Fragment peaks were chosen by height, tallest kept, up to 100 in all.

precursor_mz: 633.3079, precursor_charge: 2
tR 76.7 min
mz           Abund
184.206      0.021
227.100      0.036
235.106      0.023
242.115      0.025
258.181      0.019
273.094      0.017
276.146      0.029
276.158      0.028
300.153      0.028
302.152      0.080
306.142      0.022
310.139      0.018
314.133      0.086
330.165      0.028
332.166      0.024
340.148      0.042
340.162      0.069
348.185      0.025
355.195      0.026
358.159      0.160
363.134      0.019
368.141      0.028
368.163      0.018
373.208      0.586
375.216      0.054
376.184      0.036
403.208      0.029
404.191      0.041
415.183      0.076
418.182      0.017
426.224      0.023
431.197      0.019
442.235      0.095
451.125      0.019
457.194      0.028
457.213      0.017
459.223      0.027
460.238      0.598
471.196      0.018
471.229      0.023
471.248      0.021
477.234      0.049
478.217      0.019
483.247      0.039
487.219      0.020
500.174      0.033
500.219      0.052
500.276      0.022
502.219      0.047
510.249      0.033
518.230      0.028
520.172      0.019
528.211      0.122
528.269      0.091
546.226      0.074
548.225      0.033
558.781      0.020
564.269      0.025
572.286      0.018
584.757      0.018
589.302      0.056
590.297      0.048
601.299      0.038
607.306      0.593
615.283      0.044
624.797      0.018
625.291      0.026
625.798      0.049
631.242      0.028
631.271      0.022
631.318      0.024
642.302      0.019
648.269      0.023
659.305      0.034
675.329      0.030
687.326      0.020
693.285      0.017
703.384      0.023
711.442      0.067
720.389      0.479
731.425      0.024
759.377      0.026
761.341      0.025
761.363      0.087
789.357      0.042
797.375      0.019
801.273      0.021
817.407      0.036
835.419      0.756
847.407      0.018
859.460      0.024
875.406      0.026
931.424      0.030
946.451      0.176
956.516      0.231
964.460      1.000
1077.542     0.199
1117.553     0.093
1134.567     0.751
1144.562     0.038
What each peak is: 276.158 -> y2; 373.208 -> y3; 460.238 -> y4; 607.306 -> y5; 720.389 -> y6; 835.419 -> y7; 964.460 -> y8; 1077.542 -> y9; 1134.567 -> y10; 302.152 -> b3; 431.197 -> b4; 546.226 -> b5; 659.305 -> b6; 355.195 -> y3-H2O; 442.235 -> y4-H2O; 589.302 -> y5-H2O; 817.407 -> y7-H2O; 946.451 -> y8-H2O; 1117.553 -> y10-NH3; 558.781 -> y10-H2O(2+); 528.211 -> b5-H2O; 875.406 -> b8-H2O; 518.230 -> a5; 624.797 -> p-NH3(2+); 227.100 -> PE internal; 235.106 -> FS internal; 300.153 -> GLE internal; 314.133 -> SPE internal; 340.148 -> LED-H2O internal; 358.159 -> LED internal; 376.184 -> DLF internal; 415.183 -> GLED internal
Call: MGLEDLFSPEK
Confidence in the match: firm
PTMs: none
Error: +0.2 ppm
Cleavages seen: 9 of 10
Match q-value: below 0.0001
Order not shown by the fragments: E10-K11

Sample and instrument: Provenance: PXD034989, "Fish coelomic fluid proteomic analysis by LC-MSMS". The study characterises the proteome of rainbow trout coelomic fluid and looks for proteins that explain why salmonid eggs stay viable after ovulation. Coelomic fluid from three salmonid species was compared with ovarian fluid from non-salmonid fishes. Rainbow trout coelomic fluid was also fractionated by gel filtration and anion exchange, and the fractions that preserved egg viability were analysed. Protein cleavage by trypsin. MS instrument: timsTOF Pro.